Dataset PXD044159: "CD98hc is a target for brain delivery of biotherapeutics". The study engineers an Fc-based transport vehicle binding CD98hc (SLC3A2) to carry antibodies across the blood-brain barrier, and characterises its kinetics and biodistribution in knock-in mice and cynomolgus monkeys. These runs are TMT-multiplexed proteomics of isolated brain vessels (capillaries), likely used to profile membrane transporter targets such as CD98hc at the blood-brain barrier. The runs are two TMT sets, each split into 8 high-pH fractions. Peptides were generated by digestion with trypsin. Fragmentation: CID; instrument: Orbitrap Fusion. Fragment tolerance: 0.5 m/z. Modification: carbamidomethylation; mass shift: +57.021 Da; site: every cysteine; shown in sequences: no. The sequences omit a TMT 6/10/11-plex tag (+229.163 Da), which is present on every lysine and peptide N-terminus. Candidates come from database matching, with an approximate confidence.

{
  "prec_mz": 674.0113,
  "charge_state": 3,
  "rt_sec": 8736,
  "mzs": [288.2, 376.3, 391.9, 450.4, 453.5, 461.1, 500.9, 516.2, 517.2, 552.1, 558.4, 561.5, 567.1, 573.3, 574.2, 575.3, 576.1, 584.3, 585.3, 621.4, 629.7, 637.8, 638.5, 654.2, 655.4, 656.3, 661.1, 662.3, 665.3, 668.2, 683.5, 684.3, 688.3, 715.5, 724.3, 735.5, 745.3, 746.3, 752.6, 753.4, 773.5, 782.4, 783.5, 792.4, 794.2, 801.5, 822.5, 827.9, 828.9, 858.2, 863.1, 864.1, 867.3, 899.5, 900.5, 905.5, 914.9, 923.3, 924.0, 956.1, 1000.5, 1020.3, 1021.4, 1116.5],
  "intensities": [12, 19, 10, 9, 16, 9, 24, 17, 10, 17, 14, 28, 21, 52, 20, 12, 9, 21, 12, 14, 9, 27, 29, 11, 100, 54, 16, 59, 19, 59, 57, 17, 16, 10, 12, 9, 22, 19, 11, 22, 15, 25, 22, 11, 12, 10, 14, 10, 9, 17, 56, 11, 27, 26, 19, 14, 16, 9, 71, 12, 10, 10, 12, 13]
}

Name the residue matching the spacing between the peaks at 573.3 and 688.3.
The gap equals 115.0 and corresponds to aspartate (D), which has a residue mass of 115.0.

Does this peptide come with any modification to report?
Negative.

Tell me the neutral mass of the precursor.
(m/z − 1.00728) × 3 = 2019.012 Da.

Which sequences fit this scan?
* LLQAPFTDCGDGPMLR | 0.99

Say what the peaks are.
b(4) 655.4, precursor-H2O+++ 668.2, y(12)++ 683.5, b(4) iso1 656.3, y(5) 573.3, b(9)++ 638.5, y(10)++ 561.5, b(14)++ 867.3, b(6) 899.5, y(7) 745.3, b(3) 584.3, y(5) iso1 574.2, b(6) iso1 900.5, y(4) 516.2, y(6) 688.3, b(8)++ 558.4, y(2) 288.2, b(11)++ 724.3, y(9) 1020.3, b(7) 1000.5, b(13)++ 801.5, b(11)-H2O++ 715.5

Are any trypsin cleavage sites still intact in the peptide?
It has none.

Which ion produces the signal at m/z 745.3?
For m/z 745.3, the assignment is y(7): the last 7 residues (GDGPMLR), charge 1+.

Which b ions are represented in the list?
b3, b4, b6, b7, b8, b9, b11, b13 and b14.

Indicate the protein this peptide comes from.
Inositol 1,4,5-trisphosphate-gated calcium channel ITPR1 (ITPR1, Q14643), residues 522 to 537.